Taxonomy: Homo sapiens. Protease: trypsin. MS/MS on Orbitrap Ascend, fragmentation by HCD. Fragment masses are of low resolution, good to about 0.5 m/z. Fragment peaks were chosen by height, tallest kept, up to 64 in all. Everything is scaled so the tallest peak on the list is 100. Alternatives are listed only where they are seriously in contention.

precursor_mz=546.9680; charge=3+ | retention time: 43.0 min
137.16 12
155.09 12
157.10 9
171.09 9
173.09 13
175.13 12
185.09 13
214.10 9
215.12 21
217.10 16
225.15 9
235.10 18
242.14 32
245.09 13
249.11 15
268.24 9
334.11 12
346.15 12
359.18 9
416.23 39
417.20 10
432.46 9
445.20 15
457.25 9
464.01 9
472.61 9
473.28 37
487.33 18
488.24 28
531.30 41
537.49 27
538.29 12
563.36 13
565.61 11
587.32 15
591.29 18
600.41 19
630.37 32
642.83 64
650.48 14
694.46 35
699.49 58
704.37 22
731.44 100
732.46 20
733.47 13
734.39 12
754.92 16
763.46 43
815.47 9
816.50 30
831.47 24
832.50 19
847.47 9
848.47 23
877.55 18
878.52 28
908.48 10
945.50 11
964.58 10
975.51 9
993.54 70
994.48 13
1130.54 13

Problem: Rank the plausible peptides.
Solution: {"IQIPR(+10.01)PDDPSNQIK(+8.01)": 0.99}

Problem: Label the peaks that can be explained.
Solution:
| m/z | ion |
|---|---|
| 642.83 | y11 2+ |
| 699.49 | y12 2+ |
| 763.46 | y13 2+ |
| 416.23 | b7 2+ |
| 473.28 | b8 2+ |
| 694.46 | y6 |
| 242.14 | b2 |
| 600.41 | b5-H2O |
| 137.16 | y1-H2O |
| 155.09 | y1 |
| 945.50 | b8 |
| 565.61 | b10 2+ |
| 225.15 | b2-NH3 |
| 214.10 | a2 |
| 268.24 | y2 |

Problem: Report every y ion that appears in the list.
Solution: y1, y2, y6, y11, y12 and y13.